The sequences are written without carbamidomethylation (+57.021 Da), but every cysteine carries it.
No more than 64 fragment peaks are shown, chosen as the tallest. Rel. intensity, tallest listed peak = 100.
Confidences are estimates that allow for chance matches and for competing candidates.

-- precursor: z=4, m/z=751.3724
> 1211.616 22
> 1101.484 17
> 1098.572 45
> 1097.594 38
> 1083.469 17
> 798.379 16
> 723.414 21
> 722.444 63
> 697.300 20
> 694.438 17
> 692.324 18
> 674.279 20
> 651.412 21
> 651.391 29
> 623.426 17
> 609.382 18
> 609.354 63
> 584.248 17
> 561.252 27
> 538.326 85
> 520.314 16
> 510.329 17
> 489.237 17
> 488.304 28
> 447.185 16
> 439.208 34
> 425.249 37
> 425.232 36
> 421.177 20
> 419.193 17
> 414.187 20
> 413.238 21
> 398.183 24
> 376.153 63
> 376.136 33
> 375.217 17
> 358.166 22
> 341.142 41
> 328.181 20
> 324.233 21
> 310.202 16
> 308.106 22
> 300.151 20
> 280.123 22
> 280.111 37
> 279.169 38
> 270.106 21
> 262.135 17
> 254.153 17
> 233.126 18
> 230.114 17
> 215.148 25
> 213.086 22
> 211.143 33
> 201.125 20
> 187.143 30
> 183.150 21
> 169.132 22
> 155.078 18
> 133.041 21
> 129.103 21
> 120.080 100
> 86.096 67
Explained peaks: 279.169 y2 +FL | 439.208 y3 +C | 211.143 b2 +LP | 324.233 b3 +I | 538.326 b5 +VD | 651.412 b6 +I | 722.444 b7 +A | 1097.594 b10 +PYD | 520.314 b5-H2O | 183.150 a2 | 510.329 a5 | 254.153 int(VGP) | 376.153 int(PYD) | 419.193 int(FGVD) | 489.237 int(PYDI) | 674.279 int(PDQEFG) | 86.096 imm. L/I | 120.080 imm. F
Peptide matches:
1. LPIVDIAPYDIGGPDQEFGVDVGPVCFL: probable, 90%
Elemental formula: C139H208N30O42S; Monoisotopic mass: 3001.4783 Da; Matched intensity: 39%; Bonds covered: 8 of 27; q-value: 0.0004; Protein match: Collagen alpha-1(III) chain (COL3A1, P02461); Protein positions: 1439-1466; Organism: Homo sapiens

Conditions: The sample comes from Homo sapiens. Tryptic digest of 4 µg cell lysate injected directly on a 2 m, 100 µm i.d. monolithic silica C18 capillary column; 8 h gradient at 500 nL/min; TripleTOF 5600; UniProt search, 1% FDR. Protein cleavage by trypsin. Analysis was carried out on TripleTOF 5600.